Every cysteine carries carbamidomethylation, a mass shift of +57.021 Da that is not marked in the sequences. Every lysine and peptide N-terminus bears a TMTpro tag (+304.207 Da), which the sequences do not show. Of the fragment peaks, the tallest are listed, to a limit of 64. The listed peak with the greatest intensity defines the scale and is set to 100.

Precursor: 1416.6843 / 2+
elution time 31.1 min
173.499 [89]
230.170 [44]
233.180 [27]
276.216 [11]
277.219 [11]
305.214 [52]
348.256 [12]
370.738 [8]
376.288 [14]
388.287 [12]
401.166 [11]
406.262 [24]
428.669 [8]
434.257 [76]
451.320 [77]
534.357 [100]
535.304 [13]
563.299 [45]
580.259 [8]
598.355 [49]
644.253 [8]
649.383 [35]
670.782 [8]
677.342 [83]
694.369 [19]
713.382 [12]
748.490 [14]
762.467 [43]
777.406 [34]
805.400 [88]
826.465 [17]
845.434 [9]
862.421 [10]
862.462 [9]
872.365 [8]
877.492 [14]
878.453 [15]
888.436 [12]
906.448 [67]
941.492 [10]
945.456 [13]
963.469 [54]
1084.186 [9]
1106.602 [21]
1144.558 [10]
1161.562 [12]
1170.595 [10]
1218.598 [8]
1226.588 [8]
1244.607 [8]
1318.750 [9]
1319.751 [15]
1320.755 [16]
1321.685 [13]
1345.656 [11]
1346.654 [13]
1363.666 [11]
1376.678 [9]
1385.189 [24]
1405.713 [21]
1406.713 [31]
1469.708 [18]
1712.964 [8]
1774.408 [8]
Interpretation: EENQTGPTTTPSDTQDLDM[Oxidation]K (prob. 0.99)
PTMs: oxidation on M19
Protein: Paralemmin-1 (Palm, Q920Q0)
Position in protein: 354-373
Interpreted peaks:
* 305.214 = tag ion
* 401.166 = internal TPSD
* 406.262 = a1
* 434.257 = b1
* 451.320 = y1
* 534.357 = y2-64
* 535.304 = a2
* 563.299 = b2
* 598.355 = y2
* 644.253 = internal PSDTQD
* 649.383 = y3-64
* 677.342 = b3
* 713.382 = y3
* 762.467 = y4-64
* 777.406 = a4
* 805.400 = b4
* 826.465 = y4
* 877.492 = y5-64
* 878.453 = a5
* 888.436 = b5-18
* 906.448 = b5
* 941.492 = y5
* 945.456 = b6-18
* 963.469 = b6
* 1106.602 = y7-64
* 1161.562 = b8
* 1170.595 = y7
* 1244.607 = b9-18
* 1345.656 = b10-18
* 1346.654 = b10-18+i
* 1363.666 = b10
* 1405.713 = y10-64
* 1406.713 = y10-64+i
* 1469.708 = y10

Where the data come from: The sample originates from Rattus norvegicus. Sample details: material: whole brain. Proteolysis was carried out with trypsin. Instrument: Orbitrap Fusion; fragmentation: HCD.